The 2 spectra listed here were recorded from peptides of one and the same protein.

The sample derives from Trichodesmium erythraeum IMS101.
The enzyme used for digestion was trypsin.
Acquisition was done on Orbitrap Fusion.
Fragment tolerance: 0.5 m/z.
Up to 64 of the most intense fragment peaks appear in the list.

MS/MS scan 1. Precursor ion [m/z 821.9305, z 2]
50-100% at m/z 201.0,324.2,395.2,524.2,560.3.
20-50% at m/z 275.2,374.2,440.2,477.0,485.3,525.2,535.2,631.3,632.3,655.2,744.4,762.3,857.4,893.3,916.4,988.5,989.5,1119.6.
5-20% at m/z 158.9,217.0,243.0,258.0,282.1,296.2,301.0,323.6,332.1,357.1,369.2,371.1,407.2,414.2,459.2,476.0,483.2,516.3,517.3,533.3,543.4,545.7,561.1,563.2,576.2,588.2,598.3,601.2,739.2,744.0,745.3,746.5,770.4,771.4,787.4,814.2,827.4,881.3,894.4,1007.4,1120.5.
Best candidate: [Gln->pyro-Glu]-QLVAEMMILAGEVGAK - very strong
Ion assignments:
| m/z | ion |
|---|---|
| 275.2 | y3 |
| 374.2 | y4 |
| 560.3 | y6 |
| 631.3 | y7 |
| 744.4 | y8 |
| 857.4 | y9 |
| 988.5 | y10 |
| 1119.6 | y11 |
| 324.2 | b3 |
| 395.2 | b4 |
| 524.2 | b5 |
| 655.2 | b6 |
| 201.0 | y2-NH3 |
| 881.3 | b8-H2O |
| 296.2 | a3 |
| 525.2 | b5 iso1 |
| 561.1 | y6 iso1 |
| 745.3 | y8 iso1 |
| 989.5 | y10 iso1 |
| 1120.5 | y11 iso1 |

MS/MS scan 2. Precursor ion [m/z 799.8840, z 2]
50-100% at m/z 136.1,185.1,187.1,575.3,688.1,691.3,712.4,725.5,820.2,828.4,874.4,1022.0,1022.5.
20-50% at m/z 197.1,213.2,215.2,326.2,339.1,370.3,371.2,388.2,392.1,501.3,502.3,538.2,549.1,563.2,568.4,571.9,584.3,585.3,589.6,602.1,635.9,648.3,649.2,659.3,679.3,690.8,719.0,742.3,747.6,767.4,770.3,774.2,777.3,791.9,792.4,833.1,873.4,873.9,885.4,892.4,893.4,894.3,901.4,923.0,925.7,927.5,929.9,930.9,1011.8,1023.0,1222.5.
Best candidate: LTYDDVDEM[Oxidation]LQLK - very strong
Ion assignments:
| m/z | ion |
|---|---|
| 388.2 | y3 |
| 501.3 | y4 |
| 648.3 | y5 |
| 777.3 | y6 |
| 892.4 | y7 |
| 215.2 | b2 |
| 370.3 | y3-H2O |
| 197.1 | b2-H2O |
| 187.1 | a2 |
| 136.1 | immonium Y |
| 893.4 | y7 iso1 |

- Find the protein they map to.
  Exoribonuclease II (Tery_3730, Q10Y88).

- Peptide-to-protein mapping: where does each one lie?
  LTYDDVDEMLQLK (386-398), QLVAEMMILAGEVGAK (455-470).

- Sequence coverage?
  29 out of 674 residues (4%).